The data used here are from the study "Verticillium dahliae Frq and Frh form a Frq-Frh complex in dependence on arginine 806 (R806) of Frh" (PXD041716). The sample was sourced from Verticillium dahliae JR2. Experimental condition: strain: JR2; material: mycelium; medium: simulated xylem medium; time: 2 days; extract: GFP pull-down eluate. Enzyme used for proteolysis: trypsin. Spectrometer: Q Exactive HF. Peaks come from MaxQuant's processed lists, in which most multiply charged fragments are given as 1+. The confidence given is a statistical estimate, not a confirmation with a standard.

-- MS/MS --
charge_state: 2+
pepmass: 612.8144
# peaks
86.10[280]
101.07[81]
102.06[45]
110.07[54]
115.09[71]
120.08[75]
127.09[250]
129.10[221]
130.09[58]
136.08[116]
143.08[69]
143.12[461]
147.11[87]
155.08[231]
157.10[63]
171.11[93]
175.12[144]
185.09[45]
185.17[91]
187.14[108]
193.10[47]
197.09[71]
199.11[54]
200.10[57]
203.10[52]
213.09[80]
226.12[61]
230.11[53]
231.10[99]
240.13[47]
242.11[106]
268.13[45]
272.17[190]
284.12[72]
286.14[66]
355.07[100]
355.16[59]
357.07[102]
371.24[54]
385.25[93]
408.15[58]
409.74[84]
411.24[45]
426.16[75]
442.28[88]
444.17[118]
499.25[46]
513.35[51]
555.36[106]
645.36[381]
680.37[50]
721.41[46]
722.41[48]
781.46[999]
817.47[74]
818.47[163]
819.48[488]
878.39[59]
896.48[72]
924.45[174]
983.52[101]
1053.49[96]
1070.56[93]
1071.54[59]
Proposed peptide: GPSSDPELAVPR (99%)
Mass error: -0.3 ppm
Explained intensity: 36%
Source protein: Large ribosomal subunit protein eL14 domain-containing protein (BJF96_g8771, A0A2J8E1S0)
Location: 48-59
Organism: Verticillium dahliae
Termini: one end was not made by the enzyme
Fragment assignments: 175.12 (y1), 371.24 (y3), 442.28 (y4), 555.36 (y5), 781.46 (y7), 896.48 (y8), 983.52 (y9), 1070.56 (y10), 155.08 (b2), 242.11 (b3), 444.17 (b5), 426.16 (b5-H2O), 127.09 (a2), 86.10 (imm. L/I), 102.06 (imm. E)